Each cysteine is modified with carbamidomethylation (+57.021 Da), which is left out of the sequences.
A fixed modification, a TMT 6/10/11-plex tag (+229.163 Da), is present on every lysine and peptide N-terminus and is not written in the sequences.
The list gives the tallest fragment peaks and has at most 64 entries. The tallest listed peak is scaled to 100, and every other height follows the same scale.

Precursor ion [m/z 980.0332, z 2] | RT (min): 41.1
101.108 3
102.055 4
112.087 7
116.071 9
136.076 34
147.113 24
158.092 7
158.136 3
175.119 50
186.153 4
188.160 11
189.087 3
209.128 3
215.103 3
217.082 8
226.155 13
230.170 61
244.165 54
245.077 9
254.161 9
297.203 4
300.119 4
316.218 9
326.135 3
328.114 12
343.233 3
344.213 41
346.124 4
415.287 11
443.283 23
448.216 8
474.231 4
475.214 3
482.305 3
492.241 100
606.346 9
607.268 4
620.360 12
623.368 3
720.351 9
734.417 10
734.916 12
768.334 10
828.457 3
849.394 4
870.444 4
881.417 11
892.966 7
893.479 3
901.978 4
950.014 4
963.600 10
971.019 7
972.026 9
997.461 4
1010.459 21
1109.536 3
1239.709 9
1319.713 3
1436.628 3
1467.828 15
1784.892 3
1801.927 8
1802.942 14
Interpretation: NVYKFELDTSER
Probability correct: 0.99
Modifications: only the fixed ones | Theoretical neutral mass: 1958.0515 Da | Precursor mass error: +0.2 ppm | Cleavages seen: 10 of 11 | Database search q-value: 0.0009 | Protein: Dolichyl-diphosphooligosaccharide--protein glycosyltransferase subunit 2 (Rpn2, Q9DBG6) | Protein's organism: Mus musculus
Ion assignments:
102.055 → immonium E
112.087 → immonium R-17
136.076 → immonium Y
158.092 → y1-17
175.119 → y1
189.087 → int(TS)
217.082 → int(DT)
230.170 → whole tag
316.218 → a1
344.213 → b1
415.287 → a2
443.283 → b2
474.231 → y4-18
475.214 → y4-17
492.241 → y4
606.346 → b3
607.268 → y5
620.360 → b6(2+)
720.351 → y6
734.417 → b8(2+)
734.916 → b8(2+) 13C
828.457 → b10(2+)
849.394 → y7
892.966 → b11(2+)
963.600 → b4
971.019 → parent-18(2+)
1239.709 → b6
1467.828 → b8

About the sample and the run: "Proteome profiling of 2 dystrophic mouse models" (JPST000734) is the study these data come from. Sample species: Mus musculus. Conditions of this sample: strain: C57BL/6 background; material: tibialis anterior muscle; health: mixed: healthy and Duchenne muscular dystrophy models; multiplexed genotypes: wild type, mdx, mdx52 (3 mice each); fraction: IEF fraction 68. The proteins were cleaved with trypsin. Mass spectrometer Q Exactive, fragmentation HCD.